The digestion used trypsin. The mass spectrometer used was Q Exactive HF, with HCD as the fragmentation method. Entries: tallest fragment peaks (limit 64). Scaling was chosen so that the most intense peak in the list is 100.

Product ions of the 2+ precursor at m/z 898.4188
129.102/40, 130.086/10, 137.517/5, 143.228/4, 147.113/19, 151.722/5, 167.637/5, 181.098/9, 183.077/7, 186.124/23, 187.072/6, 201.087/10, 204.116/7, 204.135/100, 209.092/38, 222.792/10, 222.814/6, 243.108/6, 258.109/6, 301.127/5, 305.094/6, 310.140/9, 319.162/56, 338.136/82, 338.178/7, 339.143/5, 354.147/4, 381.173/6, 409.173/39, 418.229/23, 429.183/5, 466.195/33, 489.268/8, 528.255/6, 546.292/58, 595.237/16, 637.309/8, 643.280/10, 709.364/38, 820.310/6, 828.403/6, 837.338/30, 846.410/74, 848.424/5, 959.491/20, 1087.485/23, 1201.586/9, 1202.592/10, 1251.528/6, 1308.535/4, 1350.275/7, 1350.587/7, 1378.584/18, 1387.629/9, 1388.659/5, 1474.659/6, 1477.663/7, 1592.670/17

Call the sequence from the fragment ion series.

Charge 2+ and m/z 898.4188 put the neutral mass of the precursor at 1794.823 Da.

y-ion series, C-terminus onward, starting at 19.018 (water plus a proton):
y1 147.113: +128.095 = K
y2 204.135: +57.022 = G
y3 319.162: +115.027 = D
y4 418.229: +99.067 = V
y5 489.268: +71.039 = A
y6 546.292: +57.024 = G
y8 846.410: +300.118 = a gap consistent with H + Y, or N + W
y9 959.491: +113.081 = L/I
y11 1201.586: +242.095 = a gap consistent with N + Q
From the final y ion to the whole peptide (MH+): 594.24 = an unassigned stretch

b series, read from the N-terminus, beginning at a proton (1.007):
b2 209.092: +208.085 = a gap consistent with A + H
b3 338.136: +129.044 = E
b4 409.173: +71.037 = A
b5 466.195: +57.022 = G
b6 595.237: +129.042 = E
b8 837.338: +242.101 = a gap consistent with N + Q
b10 1087.485: +250.147 = a gap consistent with H + L/I
b? 1477.663: +390.178 = an unassigned stretch
Mass difference, last b ion to MH+ minus H2O: 300.16 = an unassigned stretch

The complement of y 846.410 lies 137.06 from b 1087.485: H
The complement of y 546.292 lies 163.06 from b 1087.485: Y

Sequence with mass gaps: {208.085}EAGE{242.101}LHYGAVDGK. Leu and Ile weigh the same, so both are written L.

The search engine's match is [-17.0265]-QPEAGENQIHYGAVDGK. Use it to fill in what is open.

Gap 208.085 -> [-17.0265]-QP (208.085)
Gap 242.101 -> NQ (242.102)
The peptide's calculated mass is 1794.817 Da.

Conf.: almost certain
Explained peaks: 129.102 = y1-18, 130.086 = y1-17, 147.113 = y1, 181.098 = a2, 183.077 = int(EA-18), 186.124 = y2-18, 187.072 = int(GE), 201.087 = int(EA), 204.135 = y2, 209.092 = b2, 243.108 = int(NQ), 258.109 = int(EAG), 310.140 = a3, 319.162 = y3, 338.136 = b3, 409.173 = b4, 418.229 = y4, 466.195 = b5, 489.268 = y5, 546.292 = y6, 595.237 = b6, 820.310 = b8-17, 828.403 = y8-18, 837.338 = b8, 846.410 = y8, 959.491 = y9, 1087.485 = b10, 1201.586 = y11, 1202.592 = y11 isotope, 1477.663 = b14